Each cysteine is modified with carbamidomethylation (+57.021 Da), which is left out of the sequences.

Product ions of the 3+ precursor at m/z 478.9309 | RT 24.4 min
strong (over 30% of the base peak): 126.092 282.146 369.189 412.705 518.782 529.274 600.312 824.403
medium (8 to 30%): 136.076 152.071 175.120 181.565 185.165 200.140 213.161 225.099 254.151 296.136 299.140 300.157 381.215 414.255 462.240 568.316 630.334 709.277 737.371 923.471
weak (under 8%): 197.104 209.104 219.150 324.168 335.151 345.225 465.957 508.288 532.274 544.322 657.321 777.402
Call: EK[+42.0106]VLVSHAPQER
Assignment confidence: 0.99
Modified residues: acetylation on K2 | Mass error: +5.7 ppm | Intensity explained: 82% | Bonds covered: 8 of 11 | Observed mass: 1433.771 Da | Residues the ladder does not order: E1-K2, P9-E11
Fragment ions: 126.092 [imm(K(ac)-NH3)]; 175.120 [y1]; 185.165 [int VL-CO]; 197.104 [int SH-CO]; 209.104 [int HA]; 213.161 [int VL]; 225.099 [int SH]; 282.146 [b2-H2O]; 296.136 [int SHA]; 300.157 [b2]; 324.168 [int VSH]; 369.189 [y6^2]; 381.215 [b3-H2O]; 412.705 [y7^2]; 462.240 [y8^2]; 518.782 [y9^2]; 529.274 [y4]; 568.316 [y10^2]; 600.312 [y5]; 737.371 [y6]; 824.403 [y7]; 923.471 [y8]

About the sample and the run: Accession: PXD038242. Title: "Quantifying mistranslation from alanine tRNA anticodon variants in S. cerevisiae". The specimen is from Saccharomyces cerevisiae. Experimental condition: material: cells; medium: medium lacking leucine and uracil. Proteolysis was carried out with trypsin. Measured on Orbitrap Eclipse (HCD).